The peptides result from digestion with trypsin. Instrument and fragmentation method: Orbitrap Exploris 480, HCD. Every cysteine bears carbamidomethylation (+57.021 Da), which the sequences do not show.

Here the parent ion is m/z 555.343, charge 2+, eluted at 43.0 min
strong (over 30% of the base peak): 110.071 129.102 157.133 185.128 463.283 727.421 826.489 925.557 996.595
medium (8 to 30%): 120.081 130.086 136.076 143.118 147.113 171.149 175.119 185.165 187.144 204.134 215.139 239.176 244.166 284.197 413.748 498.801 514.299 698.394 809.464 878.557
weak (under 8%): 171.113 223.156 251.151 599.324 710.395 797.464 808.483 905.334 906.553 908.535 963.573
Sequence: IAVVGRPNVGK
Confidence: secure, 99%
Modifications: none
Molecular formula: C49H88N16O13
Matched intensity: 78%
Bond coverage: 7 of 10
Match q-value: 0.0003
Interpreted peaks:
mz,ion
826.489,y8
185.128,b2
925.557,y9
727.421,y7
996.595,y10
157.133,a2
463.283,y9++
129.102,y1-H2O
498.801,y10++
284.197,b3
204.134,y2
147.113,y1
130.086,y1-NH3
413.748,y8++
143.118,internal AV-CO
878.557,a9
514.299,y5
809.464,y8-NH3
963.573,b10
171.113,internal AV
710.395,y7-NH3
908.535,y9-NH3
906.553,b9